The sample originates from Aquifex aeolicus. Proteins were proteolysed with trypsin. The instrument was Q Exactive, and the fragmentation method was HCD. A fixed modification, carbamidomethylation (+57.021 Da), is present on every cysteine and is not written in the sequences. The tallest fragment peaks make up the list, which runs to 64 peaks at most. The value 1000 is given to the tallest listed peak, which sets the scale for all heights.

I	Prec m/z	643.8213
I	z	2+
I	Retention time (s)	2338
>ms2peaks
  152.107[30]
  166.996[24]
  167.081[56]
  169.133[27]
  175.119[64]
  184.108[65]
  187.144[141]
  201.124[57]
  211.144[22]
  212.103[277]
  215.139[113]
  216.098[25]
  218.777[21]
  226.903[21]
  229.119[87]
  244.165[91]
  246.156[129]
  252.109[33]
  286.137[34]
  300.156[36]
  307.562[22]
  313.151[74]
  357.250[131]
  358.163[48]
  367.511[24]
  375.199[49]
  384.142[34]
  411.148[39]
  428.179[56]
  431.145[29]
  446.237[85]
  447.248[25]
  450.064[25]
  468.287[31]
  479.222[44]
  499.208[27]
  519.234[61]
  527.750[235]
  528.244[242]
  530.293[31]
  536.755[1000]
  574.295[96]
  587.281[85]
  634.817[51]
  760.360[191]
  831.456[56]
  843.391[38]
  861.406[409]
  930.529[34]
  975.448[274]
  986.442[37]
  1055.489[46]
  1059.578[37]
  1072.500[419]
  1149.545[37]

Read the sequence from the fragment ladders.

Converting the precursor at m/z 643.8213 (2+) to neutral mass gives 1285.628 Da.

y ladder from the C-terminus, baseline water + proton = 19.018:
y1 175.119: +156.101 = R
y2 246.156: +71.037 = A
y3 375.199: +129.043 = E
y4 446.237: +71.038 = A
y5 574.295: +128.058 = Q
y? 760.360: +186.065 = a gap that fits W, or A + D, or E + G (order open)
y? 861.406: +101.046 = T
y? 975.448: +114.042 = N
y? 1072.500: +97.052 = P
MH+ - last y ion: 214.14 = a gap that fits L/I + T (order open)

So far the sequence reads <214.14>PNT<186.065>QAEAR, with masses in place of the unread parts.

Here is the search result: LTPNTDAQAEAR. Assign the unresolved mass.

Gap 214.14 -> LT (214.132)
Gap 186.065 -> DA (186.064)
Total: 1285.626 Da calculated, 1285.628 Da from the precursor.

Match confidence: firm, 99%
Peaks accounted for: 175.119 y1; 184.108 PN-CO internal; 187.144 a2; 212.103 PN internal; 215.139 b2; 216.098 NT internal; 246.156 y2; 313.151 TPN internal; 375.199 y3; 428.179 PNTD internal; 446.237 y4; 479.222 y9-H2O++; 527.750 y10-H2O++; 528.244 y10-NH3++; 536.755 y10++; 574.295 y5; 587.281 y11++; 634.817 prec-H2O++; 760.360 y7; 843.391 y8-H2O; 861.406 y8; 975.448 y9; 1072.500 y10